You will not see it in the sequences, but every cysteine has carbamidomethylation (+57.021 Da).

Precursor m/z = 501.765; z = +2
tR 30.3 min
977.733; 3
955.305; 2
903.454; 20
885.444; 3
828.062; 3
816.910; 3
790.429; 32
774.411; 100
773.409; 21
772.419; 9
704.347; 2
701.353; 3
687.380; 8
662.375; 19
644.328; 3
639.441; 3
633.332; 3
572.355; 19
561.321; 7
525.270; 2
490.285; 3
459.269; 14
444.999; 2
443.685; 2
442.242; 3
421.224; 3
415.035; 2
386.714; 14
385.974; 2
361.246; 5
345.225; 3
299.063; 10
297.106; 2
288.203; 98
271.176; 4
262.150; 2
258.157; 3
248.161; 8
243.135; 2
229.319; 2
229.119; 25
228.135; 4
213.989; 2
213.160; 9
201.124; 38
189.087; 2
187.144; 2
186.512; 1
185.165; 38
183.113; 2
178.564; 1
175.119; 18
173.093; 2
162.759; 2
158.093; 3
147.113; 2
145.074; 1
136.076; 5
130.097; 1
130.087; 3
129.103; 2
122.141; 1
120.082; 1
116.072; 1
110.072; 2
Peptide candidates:
#1 VESDINGLR | 99%
Theoretical neutral mass: 1001.5142 Da
Backbone bonds with an ion: 8 of 8
Neutral mass: 1001.515 Da
Residues the ladder does not order: none
Ions assigned: y(1) at 175.119, y(2) at 288.203, y(3) at 345.225, y(4) at 459.269, y(5) at 572.355, y(6) at 687.380, y(7) at 774.411, y(8) at 903.454, b(2) at 229.119, y(1)-NH3 at 158.093, y(2)-NH3 at 271.176, y(4)-NH3 at 442.242, y(8)-H2O at 885.444, a(2) at 201.124, IN internal at 228.135

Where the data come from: Taxonomy: Homo sapiens. How were the ions fragmented? By HCD.